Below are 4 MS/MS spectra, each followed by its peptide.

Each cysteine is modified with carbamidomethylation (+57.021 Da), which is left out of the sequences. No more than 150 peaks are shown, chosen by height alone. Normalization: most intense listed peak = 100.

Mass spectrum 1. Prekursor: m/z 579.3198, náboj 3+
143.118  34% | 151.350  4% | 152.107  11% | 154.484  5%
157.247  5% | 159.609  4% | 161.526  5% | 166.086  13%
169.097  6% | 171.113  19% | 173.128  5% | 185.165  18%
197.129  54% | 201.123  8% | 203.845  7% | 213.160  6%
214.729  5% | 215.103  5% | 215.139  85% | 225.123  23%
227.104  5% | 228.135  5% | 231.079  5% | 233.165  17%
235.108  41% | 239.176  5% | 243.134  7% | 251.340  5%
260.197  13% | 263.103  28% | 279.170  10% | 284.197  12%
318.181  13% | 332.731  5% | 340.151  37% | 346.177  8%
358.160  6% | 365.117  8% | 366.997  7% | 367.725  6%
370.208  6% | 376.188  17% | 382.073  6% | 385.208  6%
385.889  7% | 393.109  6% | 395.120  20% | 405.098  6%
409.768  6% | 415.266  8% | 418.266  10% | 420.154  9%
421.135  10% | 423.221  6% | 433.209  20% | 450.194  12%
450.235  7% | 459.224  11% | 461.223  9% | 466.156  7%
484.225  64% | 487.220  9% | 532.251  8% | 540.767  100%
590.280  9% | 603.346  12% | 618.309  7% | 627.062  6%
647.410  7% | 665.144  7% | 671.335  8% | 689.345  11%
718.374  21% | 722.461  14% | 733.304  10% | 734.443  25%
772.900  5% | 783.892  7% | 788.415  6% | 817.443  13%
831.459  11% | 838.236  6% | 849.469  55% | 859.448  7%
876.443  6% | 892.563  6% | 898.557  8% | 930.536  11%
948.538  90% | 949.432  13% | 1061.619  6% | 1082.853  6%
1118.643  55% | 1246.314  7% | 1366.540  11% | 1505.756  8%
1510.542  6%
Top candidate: EIDFLGIVDSTKSAKL
Chance of being right: 99%
Other candidates: none in contention
Order taken from the database: E1-I2, F4-L5, T11-K12, S13-A14, K15-L16
Explained peaks:
m/z 201.123: y4-NH3++
m/z 215.139: a2+
m/z 225.123: b2-H2O+
m/z 243.134: b2+
m/z 260.197: y2+
m/z 284.197: int. LGI
m/z 318.181: int. FLG
m/z 340.151: b3-H2O+
m/z 358.160: b3+
m/z 367.725: y7++
m/z 376.188: int. IDF
m/z 385.208: int. GIVD
m/z 415.266: int. KSAK
m/z 418.266: y4+
m/z 433.209: int. DFLG
m/z 487.220: b4-H2O+
m/z 618.309: b5+
m/z 647.410: y6+
m/z 734.443: y7+
m/z 788.415: b7+
m/z 831.459: y8-H2O+
m/z 849.469: y8+
m/z 930.536: y9-H2O+
m/z 948.538: y9+
m/z 1061.619: y10+
m/z 1118.643: y11+

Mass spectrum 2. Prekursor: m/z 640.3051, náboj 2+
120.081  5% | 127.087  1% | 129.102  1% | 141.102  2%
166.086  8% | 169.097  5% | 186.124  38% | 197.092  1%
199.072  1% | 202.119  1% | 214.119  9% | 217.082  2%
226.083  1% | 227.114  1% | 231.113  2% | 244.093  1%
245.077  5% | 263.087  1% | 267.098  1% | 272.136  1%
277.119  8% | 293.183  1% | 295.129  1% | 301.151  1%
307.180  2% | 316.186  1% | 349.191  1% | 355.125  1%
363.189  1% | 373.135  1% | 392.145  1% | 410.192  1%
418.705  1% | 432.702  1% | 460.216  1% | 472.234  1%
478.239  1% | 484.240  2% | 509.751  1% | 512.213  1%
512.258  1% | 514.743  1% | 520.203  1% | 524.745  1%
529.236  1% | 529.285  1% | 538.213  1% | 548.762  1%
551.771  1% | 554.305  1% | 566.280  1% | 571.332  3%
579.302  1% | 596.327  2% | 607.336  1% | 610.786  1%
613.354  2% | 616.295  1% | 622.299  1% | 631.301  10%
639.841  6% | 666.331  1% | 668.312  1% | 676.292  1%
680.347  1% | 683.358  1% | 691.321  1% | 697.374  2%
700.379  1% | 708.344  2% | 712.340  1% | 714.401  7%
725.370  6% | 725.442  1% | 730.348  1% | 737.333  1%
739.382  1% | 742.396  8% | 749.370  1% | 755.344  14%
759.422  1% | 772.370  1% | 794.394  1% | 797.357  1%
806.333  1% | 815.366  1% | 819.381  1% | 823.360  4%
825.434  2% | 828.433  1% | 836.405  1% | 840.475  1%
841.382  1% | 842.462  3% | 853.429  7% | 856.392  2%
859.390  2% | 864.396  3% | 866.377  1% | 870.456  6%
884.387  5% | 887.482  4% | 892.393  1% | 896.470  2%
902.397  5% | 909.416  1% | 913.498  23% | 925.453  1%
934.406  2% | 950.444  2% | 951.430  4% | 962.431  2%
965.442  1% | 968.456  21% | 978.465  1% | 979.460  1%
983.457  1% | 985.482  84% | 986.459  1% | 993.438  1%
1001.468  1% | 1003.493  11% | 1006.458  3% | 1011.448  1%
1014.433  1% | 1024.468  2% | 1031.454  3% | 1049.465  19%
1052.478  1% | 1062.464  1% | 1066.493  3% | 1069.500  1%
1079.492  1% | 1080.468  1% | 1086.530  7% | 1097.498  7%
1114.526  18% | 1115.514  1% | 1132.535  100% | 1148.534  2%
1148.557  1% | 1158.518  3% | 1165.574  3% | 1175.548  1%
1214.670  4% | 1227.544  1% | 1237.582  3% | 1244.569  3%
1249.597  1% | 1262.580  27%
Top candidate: NVSRREQDEF
Chance of being right: 99%
Other candidates: none in contention
Order taken from the database: N1-V2
Explained peaks:
m/z 120.081: immonium F
m/z 166.086: y1+
m/z 186.124: a2+
m/z 197.092: b2-NH3+
m/z 214.119: b2+
m/z 217.082: int. DE-CO
m/z 244.093: int. QD
m/z 245.077: int. DE
m/z 277.119: y2-H2O+
m/z 295.129: y2+
m/z 301.151: b3+
m/z 307.180: b5++
m/z 355.125: int. EQD-H2O
m/z 363.189: b6-NH3++
m/z 373.135: int. EQD
m/z 392.145: y3-H2O+
m/z 484.240: b8-H2O++
m/z 520.203: y4-H2O+
m/z 524.745: y8-H2O++
m/z 529.236: int. REQD
m/z 529.285: int. SRRE
m/z 538.213: y4+
m/z 548.762: b9-H2O++
m/z 596.327: b5-NH3+
m/z 613.354: b5+
m/z 631.301: parent-H2O++
m/z 714.401: a6+
m/z 725.370: b6-NH3+
m/z 742.396: b6+
m/z 806.333: y6-NH3+
m/z 823.360: y6+
m/z 842.462: a7+
m/z 853.429: b7-NH3+
m/z 870.456: b7+
m/z 962.431: y7-NH3+
m/z 968.456: b8-NH3+
m/z 979.460: y7+
m/z 985.482: b8+
m/z 1049.465: y8-NH3+
m/z 1066.493: y8+
m/z 1086.530: a9+
m/z 1097.498: b9-NH3+
m/z 1114.526: b9+
m/z 1148.534: y9-NH3+

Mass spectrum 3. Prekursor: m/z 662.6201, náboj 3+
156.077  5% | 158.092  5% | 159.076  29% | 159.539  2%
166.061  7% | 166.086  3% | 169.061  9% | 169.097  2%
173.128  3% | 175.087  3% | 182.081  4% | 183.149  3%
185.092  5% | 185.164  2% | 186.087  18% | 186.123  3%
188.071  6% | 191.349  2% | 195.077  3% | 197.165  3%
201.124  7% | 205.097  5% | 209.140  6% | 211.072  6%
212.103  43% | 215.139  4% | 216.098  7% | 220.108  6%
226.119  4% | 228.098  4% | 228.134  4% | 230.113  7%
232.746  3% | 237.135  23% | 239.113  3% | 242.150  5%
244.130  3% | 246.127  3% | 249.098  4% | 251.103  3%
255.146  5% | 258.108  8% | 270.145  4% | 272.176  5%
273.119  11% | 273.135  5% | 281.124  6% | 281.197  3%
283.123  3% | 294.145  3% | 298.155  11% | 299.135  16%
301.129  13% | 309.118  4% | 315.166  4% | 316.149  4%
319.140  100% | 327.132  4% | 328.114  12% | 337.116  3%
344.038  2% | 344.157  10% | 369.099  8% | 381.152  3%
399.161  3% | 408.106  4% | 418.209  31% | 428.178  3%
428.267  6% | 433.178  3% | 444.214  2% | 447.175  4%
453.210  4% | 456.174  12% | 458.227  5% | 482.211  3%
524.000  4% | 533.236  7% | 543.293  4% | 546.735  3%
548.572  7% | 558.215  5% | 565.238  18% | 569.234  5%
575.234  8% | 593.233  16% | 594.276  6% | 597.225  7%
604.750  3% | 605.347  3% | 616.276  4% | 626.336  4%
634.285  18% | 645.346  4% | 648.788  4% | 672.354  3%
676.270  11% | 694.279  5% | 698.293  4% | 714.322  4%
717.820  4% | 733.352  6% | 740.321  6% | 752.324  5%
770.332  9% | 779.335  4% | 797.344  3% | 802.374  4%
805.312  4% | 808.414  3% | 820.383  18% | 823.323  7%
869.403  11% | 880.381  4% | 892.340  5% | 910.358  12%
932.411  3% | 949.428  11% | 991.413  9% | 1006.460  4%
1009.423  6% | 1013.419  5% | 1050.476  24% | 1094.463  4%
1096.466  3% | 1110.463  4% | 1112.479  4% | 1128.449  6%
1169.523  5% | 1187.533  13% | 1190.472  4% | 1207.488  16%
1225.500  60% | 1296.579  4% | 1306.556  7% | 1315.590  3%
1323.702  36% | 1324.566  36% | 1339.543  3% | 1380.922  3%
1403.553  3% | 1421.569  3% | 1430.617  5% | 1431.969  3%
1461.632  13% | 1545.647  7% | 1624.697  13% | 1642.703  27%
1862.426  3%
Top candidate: ASANPDDQHTESVTDVHY
Chance of being right: 99%
Other candidates: none in contention
Order taken from the database: A1-S2
Explained peaks:
m/z 159.076: b2+
m/z 182.081: y1+
m/z 212.103: b3-H2O+
m/z 230.113: b3+
m/z 273.119: int. SAN
m/z 301.129: y2-H2O+
m/z 316.149: int. ESV
m/z 319.140: y2+
m/z 327.132: b4-NH3+
m/z 328.114: int. PDD
m/z 344.157: b4+
m/z 381.152: int. DQH
m/z 418.209: y3+
m/z 453.210: int. TDVH
m/z 456.174: int. PDDQ
m/z 533.236: y4+
m/z 593.233: int. PDDQH
m/z 594.276: y10++
m/z 616.276: y5-H2O+
m/z 634.285: y5+
m/z 694.279: int. PDDQHT
m/z 733.352: y6+
m/z 802.374: y7-H2O+
m/z 820.383: y7+
m/z 949.428: y8+
m/z 1050.476: y9+
m/z 1169.523: y10-H2O+
m/z 1187.533: y10+
m/z 1315.590: y11+
m/z 1430.617: y12+
m/z 1545.647: y13+
m/z 1624.697: y14-H2O+
m/z 1642.703: y14+

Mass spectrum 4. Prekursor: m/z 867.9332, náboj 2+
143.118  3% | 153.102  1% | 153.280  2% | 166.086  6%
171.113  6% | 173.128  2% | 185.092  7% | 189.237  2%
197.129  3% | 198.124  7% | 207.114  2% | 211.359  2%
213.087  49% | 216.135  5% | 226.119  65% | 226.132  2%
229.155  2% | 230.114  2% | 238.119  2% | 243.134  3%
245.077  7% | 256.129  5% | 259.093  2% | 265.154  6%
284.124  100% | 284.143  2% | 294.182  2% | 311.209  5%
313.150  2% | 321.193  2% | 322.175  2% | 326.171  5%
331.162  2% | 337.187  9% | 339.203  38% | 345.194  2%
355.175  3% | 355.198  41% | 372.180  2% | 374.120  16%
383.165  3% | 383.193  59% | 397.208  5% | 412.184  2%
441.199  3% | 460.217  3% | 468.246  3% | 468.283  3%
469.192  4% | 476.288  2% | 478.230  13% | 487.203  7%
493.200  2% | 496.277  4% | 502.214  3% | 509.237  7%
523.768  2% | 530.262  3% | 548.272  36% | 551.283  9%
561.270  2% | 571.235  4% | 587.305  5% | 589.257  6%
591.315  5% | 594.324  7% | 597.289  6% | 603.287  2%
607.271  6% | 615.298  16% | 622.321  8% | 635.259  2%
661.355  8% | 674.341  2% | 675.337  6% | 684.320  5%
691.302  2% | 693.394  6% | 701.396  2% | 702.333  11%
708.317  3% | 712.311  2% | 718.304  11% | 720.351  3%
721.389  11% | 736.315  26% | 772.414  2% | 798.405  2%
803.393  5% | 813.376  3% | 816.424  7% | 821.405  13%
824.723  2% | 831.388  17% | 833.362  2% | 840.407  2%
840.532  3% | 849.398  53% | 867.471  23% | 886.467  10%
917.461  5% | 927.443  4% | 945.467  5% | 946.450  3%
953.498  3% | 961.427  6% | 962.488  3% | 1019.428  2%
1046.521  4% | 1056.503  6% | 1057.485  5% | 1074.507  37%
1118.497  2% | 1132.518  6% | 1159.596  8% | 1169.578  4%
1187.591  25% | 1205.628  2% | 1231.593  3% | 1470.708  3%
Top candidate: FSKDEEIPQIPDAVF
Chance of being right: 99%
Other candidates: none in contention
Order taken from the database: F1-D4, P11-A13
Explained peaks:
m/z 166.086: y1+
m/z 207.114: a2+
m/z 265.154: y2+
m/z 284.124: int. PDA
m/z 313.150: int. SKD-H2O
m/z 326.171: int. IPD
m/z 331.162: int. SKD
m/z 339.203: int. IPQ
m/z 345.194: b3-H2O+
m/z 374.120: int. DEE
m/z 383.193: int. PDAV
m/z 397.208: int. IPDA
m/z 460.217: b4-H2O+
m/z 468.246: int. EIPQ
m/z 478.230: b4+
m/z 487.203: int. DEEI
m/z 502.214: int. KDEE
m/z 530.262: y5-H2O+
m/z 548.272: y5+
m/z 551.283: int. PQIPD
m/z 589.257: b5-H2O+
m/z 607.271: b5+
m/z 622.321: int. PQIPDA
m/z 661.355: y6+
m/z 708.317: a6+
m/z 718.304: b6-H2O+
m/z 736.315: b6+
m/z 821.405: a7+
m/z 831.388: b7-H2O+
m/z 849.398: b7+
m/z 886.467: y8+
m/z 946.450: b8+
m/z 1046.521: a9+
m/z 1056.503: b9-H2O+
m/z 1057.485: b9-NH3+
m/z 1074.507: b9+
m/z 1159.596: a10+
m/z 1169.578: b10-H2O+
m/z 1187.591: b10+
m/z 1470.708: b13+

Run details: This sample is of Caenorhabditis elegans origin. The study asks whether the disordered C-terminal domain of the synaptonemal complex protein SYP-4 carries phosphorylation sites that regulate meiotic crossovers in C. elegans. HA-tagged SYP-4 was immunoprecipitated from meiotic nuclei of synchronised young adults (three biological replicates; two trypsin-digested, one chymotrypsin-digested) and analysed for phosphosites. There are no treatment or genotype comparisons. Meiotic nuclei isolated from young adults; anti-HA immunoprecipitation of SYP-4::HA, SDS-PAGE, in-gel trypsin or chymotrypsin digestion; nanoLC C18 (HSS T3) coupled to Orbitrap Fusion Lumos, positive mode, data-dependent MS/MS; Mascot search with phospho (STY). Sample conditions: strain: syp-4::ha(ie29); gfp::cosa-1(meIs8); genotype: HA-tagged SYP-4, GFP-tagged COSA-1; material: meiotic nuclei from germline; time: young adult (48 hours after L1); medium: peptone-enriched nematode growth medium with E. coli OP50; treatment: bait: anti-HA antibody (SYP-4::HA); extract: anti-HA immunoprecipitation, in-gel digestion. Proteolysis was carried out with chymotrypsin.